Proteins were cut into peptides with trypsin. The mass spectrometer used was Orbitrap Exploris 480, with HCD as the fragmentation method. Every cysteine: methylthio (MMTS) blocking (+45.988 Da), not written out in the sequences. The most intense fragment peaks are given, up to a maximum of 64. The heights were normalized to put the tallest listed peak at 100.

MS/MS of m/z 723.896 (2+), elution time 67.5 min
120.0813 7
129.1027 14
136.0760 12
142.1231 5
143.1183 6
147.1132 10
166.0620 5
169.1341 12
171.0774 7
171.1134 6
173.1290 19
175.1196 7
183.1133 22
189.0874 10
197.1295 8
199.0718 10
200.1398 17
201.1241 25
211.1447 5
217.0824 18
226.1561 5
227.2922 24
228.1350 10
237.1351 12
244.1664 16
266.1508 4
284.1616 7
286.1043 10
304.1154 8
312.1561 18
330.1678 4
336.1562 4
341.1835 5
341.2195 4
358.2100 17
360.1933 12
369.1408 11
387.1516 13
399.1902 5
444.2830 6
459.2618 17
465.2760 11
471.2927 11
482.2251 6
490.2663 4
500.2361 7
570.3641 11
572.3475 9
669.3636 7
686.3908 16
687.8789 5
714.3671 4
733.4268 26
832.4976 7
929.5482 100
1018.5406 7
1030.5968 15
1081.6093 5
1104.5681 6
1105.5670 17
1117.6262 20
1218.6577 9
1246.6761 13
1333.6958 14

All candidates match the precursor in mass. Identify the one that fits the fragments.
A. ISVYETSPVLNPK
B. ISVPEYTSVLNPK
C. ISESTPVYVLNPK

C, peptide ISESTPVYVLNPK.

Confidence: secure, 99%
Identified fragments: y1 (147.1132), y2 (244.1664), y3 (358.2100), y4 (471.2927), y5 (570.3641), y6 (733.4268), y7 (832.4976), y8 (929.5482), y8++ (465.2760), y9 (1030.5968), y10 (1117.6262), y11 (1246.6761), y12 (1333.6958), b2 (201.1241), b3 (330.1678), b7 (714.3671), y1-H2O (129.1027), y2-H2O (226.1561), y3-NH3 (341.1835), b2-H2O (183.1133), b3-H2O (312.1561), b4-H2O (399.1902), b5-H2O (500.2361), a2 (173.1290), int PV-CO (169.1341), int ST-H2O (171.0774), int ST (189.0874), int PV (197.1295), int SE-H2O (199.0718), int LN-CO (200.1398), int SE (217.0824), int LN (228.1350), int SES-H2O (286.1043), int SES (304.1154), int PVY (360.1933), int PVYV (459.2618), int YVLN (490.2663), int PVYVL (572.3475), int PVYVLN (686.3908), imm(Y) (136.0760)